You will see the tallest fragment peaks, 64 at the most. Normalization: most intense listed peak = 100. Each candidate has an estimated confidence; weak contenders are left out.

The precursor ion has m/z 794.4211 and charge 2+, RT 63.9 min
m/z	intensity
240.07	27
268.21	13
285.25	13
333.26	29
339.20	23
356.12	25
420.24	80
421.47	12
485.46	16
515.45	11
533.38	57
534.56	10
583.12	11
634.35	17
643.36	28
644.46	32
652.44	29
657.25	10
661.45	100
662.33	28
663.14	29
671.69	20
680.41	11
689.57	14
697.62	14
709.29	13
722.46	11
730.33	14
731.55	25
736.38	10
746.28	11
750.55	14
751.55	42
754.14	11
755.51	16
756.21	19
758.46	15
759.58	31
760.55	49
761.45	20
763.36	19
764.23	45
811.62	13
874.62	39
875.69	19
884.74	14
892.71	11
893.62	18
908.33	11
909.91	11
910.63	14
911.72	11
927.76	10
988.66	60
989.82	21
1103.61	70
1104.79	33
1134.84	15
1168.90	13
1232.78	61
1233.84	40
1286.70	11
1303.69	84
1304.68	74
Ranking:
1. K[Carbamyl]LAEDNNVQLSSVK: favoured, 65%
2. [Carbamyl]-KLAEDNNVQLSSVK: outside chance, 20%
Marked peaks for the leading candidate: 268.21 -> b(2)-17; 285.25 -> b(2); 333.26 -> y(3); 339.20 -> b(3)-17; 420.24 -> y(4); 485.46 -> b(4); 533.38 -> y(5); 534.56 -> y(5) isotope; 643.36 -> y(6)-18 or y(12)-18(2+); 644.46 -> y(6)-17; 652.44 -> y(12)(2+); 661.45 -> y(6); 662.33 -> y(6) isotope; 760.55 -> y(7); 761.45 -> y(7) isotope; 874.62 -> y(8); 875.69 -> y(8) isotope; 988.66 -> y(9); 989.82 -> y(9) isotope; 1103.61 -> y(10); 1104.79 -> y(10) isotope; 1232.78 -> y(11); 1233.84 -> y(11) isotope; 1286.70 -> y(12)-17; 1303.69 -> y(12); 1304.68 -> y(12) isotope

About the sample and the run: Species listed for the study: Triticum aestivum and [Pennisetum] glaucum subsp. monodii. Experimental condition: extract: total protein, SDS-PAGE pre-fractionated, in-gel tryptic digest. Digested with trypsin. Acquisition details: instrument LTQ Orbitrap Elite, fragmentation CID. Fragment masses are of low resolution, good to about 0.5 m/z.